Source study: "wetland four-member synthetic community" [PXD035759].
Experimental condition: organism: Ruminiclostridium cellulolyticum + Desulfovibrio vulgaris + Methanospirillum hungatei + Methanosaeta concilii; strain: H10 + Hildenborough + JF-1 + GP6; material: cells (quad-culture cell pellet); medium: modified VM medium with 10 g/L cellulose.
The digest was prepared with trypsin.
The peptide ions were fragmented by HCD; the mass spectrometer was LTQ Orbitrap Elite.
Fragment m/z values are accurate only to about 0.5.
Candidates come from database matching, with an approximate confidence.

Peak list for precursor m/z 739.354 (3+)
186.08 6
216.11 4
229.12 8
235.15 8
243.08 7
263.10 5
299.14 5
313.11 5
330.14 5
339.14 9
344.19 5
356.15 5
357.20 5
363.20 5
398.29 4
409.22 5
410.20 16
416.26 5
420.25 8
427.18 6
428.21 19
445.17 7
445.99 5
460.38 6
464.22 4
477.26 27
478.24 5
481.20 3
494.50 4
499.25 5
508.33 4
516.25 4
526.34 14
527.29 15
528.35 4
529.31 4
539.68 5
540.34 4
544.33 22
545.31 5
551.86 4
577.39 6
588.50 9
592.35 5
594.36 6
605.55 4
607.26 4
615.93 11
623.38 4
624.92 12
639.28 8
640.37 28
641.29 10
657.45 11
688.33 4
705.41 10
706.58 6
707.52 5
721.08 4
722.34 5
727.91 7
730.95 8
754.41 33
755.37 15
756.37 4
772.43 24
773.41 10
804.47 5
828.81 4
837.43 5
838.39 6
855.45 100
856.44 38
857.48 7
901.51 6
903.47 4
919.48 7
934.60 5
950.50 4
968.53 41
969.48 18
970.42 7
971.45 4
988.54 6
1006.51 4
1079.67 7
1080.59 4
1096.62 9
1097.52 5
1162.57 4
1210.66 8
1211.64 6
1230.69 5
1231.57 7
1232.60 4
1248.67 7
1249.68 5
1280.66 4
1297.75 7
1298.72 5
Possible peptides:
#1 QGSTAVLDFSNQITNYGGSEK (confidence 99%)
PTMs: none | Chemical formula: C94H146N26O36 | Monoisotopic mass: 2215.0393 Da | Share of listed intensity explained: 64% | Bonds covered: 14 of 20 | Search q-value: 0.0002 | Organism: Ruminiclostridium cellulolyticum | Measured neutral mass: 2215.040 Da | Stretches of unproven order: Q1-G2, S3-V6, S19-K21
Assigned peaks:
  186.08 b2
  363.20 y3
  420.25 y4
  428.21 b5-NH3 or y8++
  477.26 y5
  478.24 y5 13C
  526.34 b6-H2O
  527.29 b6-NH3
  528.35 b6-NH3 13C
  544.33 b6
  545.31 b6 13C
  615.93 b12-H2O++
  623.38 y6-NH3
  624.92 b12++
  640.37 y6
  641.29 y6 13C
  657.45 b7
  754.41 y7
  755.37 y7 13C
  772.43 b8
  773.41 b8 13C
  838.39 y8-NH3
  855.45 y8
  856.44 y8 13C
  901.51 b9-H2O
  919.48 b9
  950.50 y9-H2O
  968.53 y9
  969.48 y9 13C
  988.54 b10-H2O
  1006.51 b10
  1096.62 y10
  1097.52 y10 13C
  1210.66 y11
  1211.64 y11 13C
  1230.69 b12-H2O
  1248.67 b12
  1249.68 b12 13C
  1297.75 y12
  1298.72 y12 13C